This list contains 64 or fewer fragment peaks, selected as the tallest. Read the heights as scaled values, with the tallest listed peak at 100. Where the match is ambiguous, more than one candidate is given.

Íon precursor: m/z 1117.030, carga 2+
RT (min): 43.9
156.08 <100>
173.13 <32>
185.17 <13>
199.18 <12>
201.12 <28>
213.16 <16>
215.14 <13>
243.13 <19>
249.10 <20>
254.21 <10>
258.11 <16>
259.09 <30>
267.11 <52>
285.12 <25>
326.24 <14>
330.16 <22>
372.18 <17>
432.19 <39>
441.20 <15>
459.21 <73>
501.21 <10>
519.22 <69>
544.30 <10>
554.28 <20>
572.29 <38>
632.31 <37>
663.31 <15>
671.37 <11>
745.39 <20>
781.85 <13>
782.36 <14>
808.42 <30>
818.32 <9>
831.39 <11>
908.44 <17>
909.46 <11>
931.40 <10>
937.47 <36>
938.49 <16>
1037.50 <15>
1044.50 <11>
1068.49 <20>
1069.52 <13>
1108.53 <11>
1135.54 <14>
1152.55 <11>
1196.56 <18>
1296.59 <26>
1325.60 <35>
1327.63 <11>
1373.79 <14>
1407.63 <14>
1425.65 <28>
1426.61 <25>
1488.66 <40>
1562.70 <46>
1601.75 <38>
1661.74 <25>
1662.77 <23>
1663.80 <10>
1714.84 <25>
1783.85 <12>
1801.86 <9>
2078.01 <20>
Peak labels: 156.08 y1 | 285.12 y2 | 432.19 y3 | 519.22 y4 | 632.31 y5 | 745.39 y6 | 908.44 y7 | 1037.50 y8 | 1296.59 y10 | 1425.65 y11 | 1562.70 y12 | 781.85 y12^2 | 831.39 y13^2 | 201.12 b2 | 330.16 b3 | 459.21 b4 | 572.29 b5 | 671.37 b6 | 808.42 b7 | 937.47 b8 | 1068.49 b9 | 1196.56 b10 | 1325.60 b11 | 663.31 b11^2 | 1488.66 b12 | 1601.75 b13 | 1714.84 b14 | 1801.86 b15 | 267.11 y2-18 | 501.21 y4-18 | 1407.63 y11-18 | 441.20 b4-18 | 554.28 b5-18 | 1783.85 b15-18 | 173.13 a2 | 544.30 a5 | 1108.53 precursor-17^2 | 185.17 internal-IV-28 | 213.16 internal-IV | 215.14 internal-IE-28 | 243.13 internal-IE | 258.11 internal-QE | 259.09 internal-EE | 372.18 internal-IEE | 782.36 y12^2+i
Possible identities:
- SIEEIVHEMQEYILSFEH (99%)
Chemical formula: C100H149N23O33S; Explained intensity: 81%; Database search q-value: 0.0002; Residues the ladder does not order: S1-I2

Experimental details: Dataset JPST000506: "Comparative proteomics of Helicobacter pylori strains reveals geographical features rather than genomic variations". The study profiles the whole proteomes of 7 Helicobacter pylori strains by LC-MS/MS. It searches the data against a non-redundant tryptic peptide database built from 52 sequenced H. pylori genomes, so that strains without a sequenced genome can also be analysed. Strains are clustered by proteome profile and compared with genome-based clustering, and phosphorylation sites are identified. The sample: organism: Helicobacter pylori. Proteolysis: trypsin.